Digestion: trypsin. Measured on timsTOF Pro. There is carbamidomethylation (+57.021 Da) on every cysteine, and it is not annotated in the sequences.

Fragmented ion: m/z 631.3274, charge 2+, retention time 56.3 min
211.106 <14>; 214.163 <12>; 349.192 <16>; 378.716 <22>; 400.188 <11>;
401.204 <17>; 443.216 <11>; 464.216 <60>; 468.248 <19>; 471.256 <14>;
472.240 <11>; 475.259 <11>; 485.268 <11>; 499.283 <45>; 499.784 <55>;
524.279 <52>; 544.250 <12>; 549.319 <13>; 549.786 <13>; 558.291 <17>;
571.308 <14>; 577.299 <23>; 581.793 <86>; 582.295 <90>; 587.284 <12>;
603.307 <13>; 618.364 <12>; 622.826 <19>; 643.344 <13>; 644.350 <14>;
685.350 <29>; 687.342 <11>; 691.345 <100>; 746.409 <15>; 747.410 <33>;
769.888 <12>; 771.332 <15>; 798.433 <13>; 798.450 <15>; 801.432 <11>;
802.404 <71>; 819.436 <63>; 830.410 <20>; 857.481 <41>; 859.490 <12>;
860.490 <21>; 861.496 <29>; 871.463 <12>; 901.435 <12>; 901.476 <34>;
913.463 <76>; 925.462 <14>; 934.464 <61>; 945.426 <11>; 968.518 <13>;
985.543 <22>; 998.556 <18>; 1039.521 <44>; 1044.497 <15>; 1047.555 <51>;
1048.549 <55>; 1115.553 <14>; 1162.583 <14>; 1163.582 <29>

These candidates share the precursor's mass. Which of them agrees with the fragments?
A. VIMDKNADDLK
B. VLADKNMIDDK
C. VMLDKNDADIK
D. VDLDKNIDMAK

The peptide is VDLDKNIDMAK (D).

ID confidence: secure, 99%
Annotation:
| m/z | ion |
|---|---|
| 349.192 | y3 |
| 443.216 | b4 |
| 464.216 | y4 |
| 471.256 | int LDKN |
| 472.240 | int DLDK |
| 524.279 | y9²⁺ |
| 571.308 | b5 |
| 577.299 | y5 |
| 581.793 | y10²⁺ |
| 582.295 | y10²⁺ M+1 |
| 685.350 | b6 |
| 691.345 | y6 |
| 798.433 | b7 |
| 801.432 | y7-H2O |
| 802.404 | y7-NH3 |
| 819.436 | y7 |
| 913.463 | b8 |
| 934.464 | y8 |
| 1044.497 | b9 |
| 1047.555 | y9 |
| 1115.553 | b10 |
| 1162.583 | y10 |